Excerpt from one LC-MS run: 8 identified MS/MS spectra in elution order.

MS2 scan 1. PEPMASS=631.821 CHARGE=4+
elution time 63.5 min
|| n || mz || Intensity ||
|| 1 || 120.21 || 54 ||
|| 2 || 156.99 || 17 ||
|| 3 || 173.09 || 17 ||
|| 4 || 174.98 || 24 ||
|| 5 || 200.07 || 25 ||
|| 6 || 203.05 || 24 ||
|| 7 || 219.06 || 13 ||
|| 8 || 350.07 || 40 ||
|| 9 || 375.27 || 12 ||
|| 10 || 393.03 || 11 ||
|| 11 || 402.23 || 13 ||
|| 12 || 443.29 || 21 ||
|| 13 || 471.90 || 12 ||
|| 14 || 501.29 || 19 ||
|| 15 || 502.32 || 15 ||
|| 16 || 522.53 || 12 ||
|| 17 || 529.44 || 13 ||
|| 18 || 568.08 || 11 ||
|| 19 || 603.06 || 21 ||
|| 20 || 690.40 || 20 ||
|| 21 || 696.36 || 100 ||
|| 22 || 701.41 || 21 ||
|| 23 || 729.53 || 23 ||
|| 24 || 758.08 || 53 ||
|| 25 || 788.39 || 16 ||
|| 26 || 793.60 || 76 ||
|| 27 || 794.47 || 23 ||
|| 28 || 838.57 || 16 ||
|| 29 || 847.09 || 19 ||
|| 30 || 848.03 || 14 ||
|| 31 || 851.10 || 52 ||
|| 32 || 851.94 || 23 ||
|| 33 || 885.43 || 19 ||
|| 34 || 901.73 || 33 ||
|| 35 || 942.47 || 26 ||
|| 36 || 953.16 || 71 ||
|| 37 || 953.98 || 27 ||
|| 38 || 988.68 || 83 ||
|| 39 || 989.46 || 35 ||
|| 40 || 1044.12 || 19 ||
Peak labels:
| m/z | ion |
|---|---|
| 120.21 | Imm-F |
| 174.98 | a2 |
| 203.05 | b2 |
| 350.07 | b3 |
| 402.23 | y3 |
| 443.29 | y8(2+) |
| 471.90 | y9(2+) |
| 501.29 | y4 |
| 529.44 | y15(3+) |
| 701.41 | y6 |
| 729.53 | y13(2+) |
| 758.08 | y14(2+) |
| 788.39 | y7 |
| 793.60 | y15(2+) |
| 851.10 | y16(2+) |
| 885.43 | y8 |
| 901.73 | y17(2+) |
| 942.47 | y9 |
| 953.16 | y18(2+) |
| 988.68 | y19(2+) |
Likeliest peptide: SDFAQACTDAGVRFIGPSAEVVRK (prob. 0.99)
Mods: none | Elemental formula: C109H174N32O35S | Bonds covered: 15 of 23

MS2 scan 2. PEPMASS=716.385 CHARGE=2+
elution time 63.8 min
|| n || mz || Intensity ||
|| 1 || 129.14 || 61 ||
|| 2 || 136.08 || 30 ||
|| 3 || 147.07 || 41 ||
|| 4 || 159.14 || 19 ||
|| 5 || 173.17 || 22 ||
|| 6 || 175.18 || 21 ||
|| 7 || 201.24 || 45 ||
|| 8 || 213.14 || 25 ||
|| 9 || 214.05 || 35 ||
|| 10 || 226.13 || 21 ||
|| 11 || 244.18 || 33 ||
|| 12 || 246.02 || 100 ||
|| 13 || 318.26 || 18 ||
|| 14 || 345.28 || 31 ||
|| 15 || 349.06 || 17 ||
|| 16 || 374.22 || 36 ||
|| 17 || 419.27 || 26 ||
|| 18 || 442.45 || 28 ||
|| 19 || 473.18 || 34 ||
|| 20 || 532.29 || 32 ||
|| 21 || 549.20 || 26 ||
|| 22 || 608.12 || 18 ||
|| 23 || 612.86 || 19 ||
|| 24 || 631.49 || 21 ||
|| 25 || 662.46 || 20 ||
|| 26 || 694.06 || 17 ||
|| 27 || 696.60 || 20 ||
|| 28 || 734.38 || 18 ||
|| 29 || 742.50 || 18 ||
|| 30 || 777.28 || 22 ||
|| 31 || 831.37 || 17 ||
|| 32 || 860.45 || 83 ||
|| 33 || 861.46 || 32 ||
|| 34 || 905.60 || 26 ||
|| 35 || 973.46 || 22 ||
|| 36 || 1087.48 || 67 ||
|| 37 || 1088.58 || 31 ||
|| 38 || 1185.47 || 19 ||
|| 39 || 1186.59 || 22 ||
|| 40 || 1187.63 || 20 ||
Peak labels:
| m/z | ion |
|---|---|
| 129.14 | y1-18 |
| 147.07 | y1 |
| 246.02 | b2 |
| 318.26 | y3 |
| 345.28 | b3 |
| 419.27 | y4 |
| 532.29 | y5 |
| 631.49 | y6 |
| 860.45 | y8 |
| 861.46 | y8 iso1 |
| 973.46 | y9 |
| 1087.48 | y10 |
| 1088.58 | y10 iso1 |
| 1186.59 | y11 |
| 1187.63 | y11 iso1 |
Likeliest peptide: MNVNITQVLTGNK (prob. 0.99)
Mods: none | Elemental formula: C60H106N18O20S | Bonds covered: 9 of 12

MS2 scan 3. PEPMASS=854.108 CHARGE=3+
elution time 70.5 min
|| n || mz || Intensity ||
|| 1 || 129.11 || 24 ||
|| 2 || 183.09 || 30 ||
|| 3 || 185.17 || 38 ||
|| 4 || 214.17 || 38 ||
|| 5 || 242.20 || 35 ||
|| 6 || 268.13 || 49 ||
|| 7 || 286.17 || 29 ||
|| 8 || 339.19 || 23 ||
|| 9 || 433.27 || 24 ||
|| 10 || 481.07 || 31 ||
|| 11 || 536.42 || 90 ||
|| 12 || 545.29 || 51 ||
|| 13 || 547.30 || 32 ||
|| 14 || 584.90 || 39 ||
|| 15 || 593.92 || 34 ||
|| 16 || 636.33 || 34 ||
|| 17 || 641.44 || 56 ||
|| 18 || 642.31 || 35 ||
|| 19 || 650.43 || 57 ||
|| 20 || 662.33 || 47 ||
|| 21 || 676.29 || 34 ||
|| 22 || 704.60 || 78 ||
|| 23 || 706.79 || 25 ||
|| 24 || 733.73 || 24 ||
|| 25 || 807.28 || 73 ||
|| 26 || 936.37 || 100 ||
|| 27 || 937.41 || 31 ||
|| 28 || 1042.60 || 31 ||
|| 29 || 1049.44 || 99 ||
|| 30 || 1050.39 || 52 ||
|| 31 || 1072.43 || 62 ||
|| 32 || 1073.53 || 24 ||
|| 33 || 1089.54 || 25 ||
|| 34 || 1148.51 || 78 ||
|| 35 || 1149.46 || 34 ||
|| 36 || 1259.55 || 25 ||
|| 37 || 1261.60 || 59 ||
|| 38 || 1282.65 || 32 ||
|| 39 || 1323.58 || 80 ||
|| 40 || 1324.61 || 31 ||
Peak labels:
| m/z | ion |
|---|---|
| 129.11 | y1-18 |
| 214.17 | a2 |
| 242.20 | b2 |
| 433.27 | y5 |
| 545.29 | b9(2+) |
| 547.30 | y6 |
| 593.92 | b10(2+) |
| 641.44 | b11-18(2+) |
| 650.43 | b11(2+) |
| 676.29 | y7 |
| 706.79 | b12(2+) |
| 807.28 | y8 |
| 936.37 | y9 |
| 937.41 | y9 iso1 |
| 1049.44 | y10 |
| 1050.39 | y10 iso1 |
| 1072.43 | b9-17 |
| 1073.53 | b9-17 iso1 |
| 1089.54 | b9 |
| 1148.51 | y11 |
| 1149.46 | y11 iso1 |
| 1261.60 | y12 |
Likeliest peptide: QLIEEHPNQPLLVLEMENGASAK (prob. 0.99)
Mods: none | Elemental formula: C111H182N30O37S | Bonds covered: 11 of 22

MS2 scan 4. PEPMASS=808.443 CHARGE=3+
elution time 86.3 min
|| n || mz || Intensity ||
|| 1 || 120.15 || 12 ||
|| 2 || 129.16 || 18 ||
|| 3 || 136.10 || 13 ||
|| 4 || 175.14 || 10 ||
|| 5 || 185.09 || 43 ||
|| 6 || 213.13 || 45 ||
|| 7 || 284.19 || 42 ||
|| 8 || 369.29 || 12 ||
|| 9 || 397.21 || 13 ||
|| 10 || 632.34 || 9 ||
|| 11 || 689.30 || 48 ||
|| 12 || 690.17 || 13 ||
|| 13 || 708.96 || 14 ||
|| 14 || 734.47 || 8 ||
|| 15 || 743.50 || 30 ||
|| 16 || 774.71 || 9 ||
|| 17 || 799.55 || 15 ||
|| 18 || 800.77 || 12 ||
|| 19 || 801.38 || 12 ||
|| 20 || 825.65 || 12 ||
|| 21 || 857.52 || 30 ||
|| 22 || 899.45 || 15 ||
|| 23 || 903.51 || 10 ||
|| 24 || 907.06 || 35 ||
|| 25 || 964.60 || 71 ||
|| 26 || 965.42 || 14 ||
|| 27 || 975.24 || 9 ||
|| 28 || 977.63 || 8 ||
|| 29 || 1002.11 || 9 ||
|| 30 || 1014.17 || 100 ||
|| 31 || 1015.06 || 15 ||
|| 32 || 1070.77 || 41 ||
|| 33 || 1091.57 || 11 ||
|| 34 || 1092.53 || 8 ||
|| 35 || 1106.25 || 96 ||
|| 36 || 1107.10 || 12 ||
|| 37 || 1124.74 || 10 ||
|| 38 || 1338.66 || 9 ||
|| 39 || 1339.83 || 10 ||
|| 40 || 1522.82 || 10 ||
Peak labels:
| m/z | ion |
|---|---|
| 175.14 | y1 |
| 185.09 | a2 |
| 213.13 | b2 |
| 284.19 | b3 |
| 369.29 | a4 |
| 397.21 | b4 |
| 632.34 | y6 |
| 689.30 | y7 |
| 690.17 | y7 iso1 |
| 734.47 | y14-18(2+) |
| 743.50 | y14(2+) |
| 801.38 | y15(2+) or b15-18(2+) |
| 857.52 | y16(2+) |
| 903.51 | y9 |
| 907.06 | y17(2+) |
| 964.60 | y18(2+) |
| 1014.17 | y19(2+) |
| 1070.77 | y20(2+) |
| 1106.25 | y21(2+) |
Likeliest peptide: LVAIVDVIDQNRALVDGPCTGVR (prob. 0.99)
Mods: none | Elemental formula: C104H179N31O33S | Bonds covered: 11 of 22

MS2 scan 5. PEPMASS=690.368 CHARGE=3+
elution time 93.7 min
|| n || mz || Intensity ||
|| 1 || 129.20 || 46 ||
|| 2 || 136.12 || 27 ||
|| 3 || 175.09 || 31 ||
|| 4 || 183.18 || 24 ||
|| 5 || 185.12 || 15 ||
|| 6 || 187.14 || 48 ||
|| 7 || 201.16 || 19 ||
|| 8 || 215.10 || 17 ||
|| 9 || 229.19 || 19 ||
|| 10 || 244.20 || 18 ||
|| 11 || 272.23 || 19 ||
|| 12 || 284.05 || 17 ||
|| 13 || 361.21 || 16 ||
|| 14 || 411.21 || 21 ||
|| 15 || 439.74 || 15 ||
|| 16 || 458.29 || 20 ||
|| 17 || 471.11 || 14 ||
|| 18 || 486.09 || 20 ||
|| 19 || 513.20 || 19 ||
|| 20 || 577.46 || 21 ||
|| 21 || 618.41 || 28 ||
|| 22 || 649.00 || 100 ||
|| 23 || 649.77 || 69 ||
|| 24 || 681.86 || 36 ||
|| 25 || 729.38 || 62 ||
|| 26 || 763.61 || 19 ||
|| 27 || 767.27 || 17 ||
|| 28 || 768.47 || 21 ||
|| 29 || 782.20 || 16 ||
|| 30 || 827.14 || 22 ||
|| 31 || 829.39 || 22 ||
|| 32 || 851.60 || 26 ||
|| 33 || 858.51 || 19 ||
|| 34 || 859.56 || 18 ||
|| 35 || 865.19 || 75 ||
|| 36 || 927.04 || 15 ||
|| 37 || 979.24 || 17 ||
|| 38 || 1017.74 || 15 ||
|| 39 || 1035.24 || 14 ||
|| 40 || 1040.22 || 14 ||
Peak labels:
| m/z | ion |
|---|---|
| 175.09 | y1 |
| 187.14 | a2 |
| 201.16 | y3(2+) |
| 215.10 | b2 |
| 272.23 | y2 |
| 458.29 | y4 |
| 729.38 | y7 |
Likeliest peptide: TLAGAVSDLLTAVQPSSGEPR (prob. 0.90)
Mods: none | Elemental formula: C88H149N25O32 | Bonds covered: 6 of 20

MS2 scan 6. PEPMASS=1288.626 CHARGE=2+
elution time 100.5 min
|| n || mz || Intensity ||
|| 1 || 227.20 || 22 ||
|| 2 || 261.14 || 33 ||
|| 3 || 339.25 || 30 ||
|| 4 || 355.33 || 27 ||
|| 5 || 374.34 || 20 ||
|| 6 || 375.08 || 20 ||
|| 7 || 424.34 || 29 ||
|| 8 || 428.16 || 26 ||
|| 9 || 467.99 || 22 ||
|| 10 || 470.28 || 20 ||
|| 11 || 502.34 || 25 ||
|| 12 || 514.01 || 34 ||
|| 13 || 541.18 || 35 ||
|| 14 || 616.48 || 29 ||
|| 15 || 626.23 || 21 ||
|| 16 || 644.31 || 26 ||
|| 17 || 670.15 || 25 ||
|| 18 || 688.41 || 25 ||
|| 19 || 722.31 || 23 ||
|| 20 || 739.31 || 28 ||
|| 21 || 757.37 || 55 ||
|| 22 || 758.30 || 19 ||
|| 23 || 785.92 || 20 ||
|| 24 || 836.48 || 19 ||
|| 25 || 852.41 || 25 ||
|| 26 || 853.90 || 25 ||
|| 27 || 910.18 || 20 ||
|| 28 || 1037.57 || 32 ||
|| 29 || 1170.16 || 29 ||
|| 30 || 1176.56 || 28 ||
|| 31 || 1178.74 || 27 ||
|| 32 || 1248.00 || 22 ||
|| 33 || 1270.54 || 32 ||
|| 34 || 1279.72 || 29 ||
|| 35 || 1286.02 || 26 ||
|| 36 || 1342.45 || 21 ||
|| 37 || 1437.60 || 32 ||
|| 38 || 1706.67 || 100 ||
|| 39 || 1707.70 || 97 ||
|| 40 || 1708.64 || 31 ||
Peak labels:
| m/z | ion |
|---|---|
| 227.20 | b2 |
| 261.14 | y3 |
| 355.33 | a4 |
| 374.34 | y4 |
| 428.16 | y5-17 |
| 470.28 | b5 |
| 502.34 | y6 |
| 541.18 | b6 |
| 688.41 | y7 |
| 739.31 | b8-18 |
| 757.37 | b8 |
| 758.30 | b8 iso1 |
| 852.41 | b9-18 |
| 853.90 | y16(2+) |
| 1279.72 | parent-18(2+) |
| 1706.67 | y16 |
| 1707.70 | y16 iso1 |
Likeliest peptide: ILGVSASEIPEGQETDDFWGALGGK (prob. 0.90)
Mods: none | Elemental formula: C114H174N28O40 | Bonds covered: 9 of 24

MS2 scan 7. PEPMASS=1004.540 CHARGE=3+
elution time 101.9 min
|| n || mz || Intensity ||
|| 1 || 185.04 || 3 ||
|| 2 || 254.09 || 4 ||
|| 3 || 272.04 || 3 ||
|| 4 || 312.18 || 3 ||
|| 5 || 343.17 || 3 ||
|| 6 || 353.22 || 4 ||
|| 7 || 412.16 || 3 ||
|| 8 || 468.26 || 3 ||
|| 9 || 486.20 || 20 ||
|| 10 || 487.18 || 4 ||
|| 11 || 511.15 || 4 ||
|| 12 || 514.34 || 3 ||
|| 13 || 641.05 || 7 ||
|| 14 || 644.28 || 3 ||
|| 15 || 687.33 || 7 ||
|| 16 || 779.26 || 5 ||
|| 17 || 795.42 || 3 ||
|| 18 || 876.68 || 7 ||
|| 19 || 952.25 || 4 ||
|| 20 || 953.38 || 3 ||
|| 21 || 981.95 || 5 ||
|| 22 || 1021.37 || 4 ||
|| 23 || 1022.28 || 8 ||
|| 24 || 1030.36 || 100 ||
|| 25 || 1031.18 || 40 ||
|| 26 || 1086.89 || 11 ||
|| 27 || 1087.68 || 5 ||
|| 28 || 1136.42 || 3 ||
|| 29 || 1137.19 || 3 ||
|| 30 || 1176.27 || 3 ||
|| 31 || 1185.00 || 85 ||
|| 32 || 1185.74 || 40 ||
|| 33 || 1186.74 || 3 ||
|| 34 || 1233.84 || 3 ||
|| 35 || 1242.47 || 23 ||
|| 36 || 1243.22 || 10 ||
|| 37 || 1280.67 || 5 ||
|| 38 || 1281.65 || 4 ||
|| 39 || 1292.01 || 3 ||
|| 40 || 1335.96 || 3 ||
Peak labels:
| m/z | ion |
|---|---|
| 343.17 | b4 |
| 412.16 | b5-18 |
| 486.20 | y8-18(2+) |
| 514.34 | y4 |
| 641.05 | y11(2+) |
| 644.28 | b7 |
| 687.33 | y18(3+) |
| 876.68 | y15(2+) |
| 1030.36 | y18(2+) |
| 1086.89 | y19(2+) |
| 1136.42 | y20(2+) |
| 1185.00 | y21(2+) |
| 1242.47 | y22(2+) |
| 1280.67 | y11 |
| 1281.65 | y11 iso1 |
| 1292.01 | y23(2+) |
Likeliest peptide: ASPSSVDPVIPPIPMNEPPPGFRDILLR (prob. 0.90)
Mods: none | Elemental formula: C137H219N35O39S | Bonds covered: 10 of 27

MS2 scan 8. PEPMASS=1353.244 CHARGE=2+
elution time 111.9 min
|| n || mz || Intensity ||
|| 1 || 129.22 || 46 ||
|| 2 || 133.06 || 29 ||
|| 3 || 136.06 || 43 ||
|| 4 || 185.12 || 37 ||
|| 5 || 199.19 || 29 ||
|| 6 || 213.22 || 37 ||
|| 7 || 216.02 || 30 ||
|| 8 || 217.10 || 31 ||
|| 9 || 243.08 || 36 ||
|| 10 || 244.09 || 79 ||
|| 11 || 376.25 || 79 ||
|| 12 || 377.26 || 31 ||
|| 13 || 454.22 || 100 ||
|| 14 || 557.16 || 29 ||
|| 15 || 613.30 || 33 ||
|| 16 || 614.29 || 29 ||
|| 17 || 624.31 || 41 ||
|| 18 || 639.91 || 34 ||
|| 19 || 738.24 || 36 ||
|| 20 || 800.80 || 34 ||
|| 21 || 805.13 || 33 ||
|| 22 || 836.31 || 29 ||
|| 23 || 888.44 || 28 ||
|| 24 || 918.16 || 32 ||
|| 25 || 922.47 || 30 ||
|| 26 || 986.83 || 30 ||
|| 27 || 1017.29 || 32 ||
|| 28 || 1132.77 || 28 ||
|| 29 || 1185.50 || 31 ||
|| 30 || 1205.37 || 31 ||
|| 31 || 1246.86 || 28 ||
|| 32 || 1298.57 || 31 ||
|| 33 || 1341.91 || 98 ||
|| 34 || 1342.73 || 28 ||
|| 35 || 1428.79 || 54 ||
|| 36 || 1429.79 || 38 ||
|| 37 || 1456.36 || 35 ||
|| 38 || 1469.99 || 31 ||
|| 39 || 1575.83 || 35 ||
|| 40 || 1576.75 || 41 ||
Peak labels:
| m/z | ion |
|---|---|
| 136.06 | Imm-Y |
| 185.12 | a2 |
| 213.22 | b2 |
| 244.09 | y2 |
| 454.22 | y4 |
| 624.31 | y6 |
| 836.31 | b8-18 |
| 1017.29 | b9 |
| 1246.86 | y23(2+) |
| 1341.91 | y13 |
| 1342.73 | y13 iso1 |
| 1428.79 | y14 |
| 1429.79 | y14 iso1 |
| 1575.83 | y15 |
| 1576.75 | y15 iso1 |
Likeliest peptide: LVIVDNTVYLFSPEGSAYLGIPIPK (prob. 0.90)
Mods: none | Elemental formula: C129H201N27O36 | Bonds covered: 8 of 24

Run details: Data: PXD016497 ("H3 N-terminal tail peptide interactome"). Sample: Xenopus laevis. Sample details: material: egg extract; extract: biotinylated H3.3 N-terminal tail peptide pull-down, streptavidin beads. Digestion: trypsin. Acquisition details: instrument Orbitrap Fusion, fragmentation HCD. Expect fragment mass errors of up to 0.5 m/z.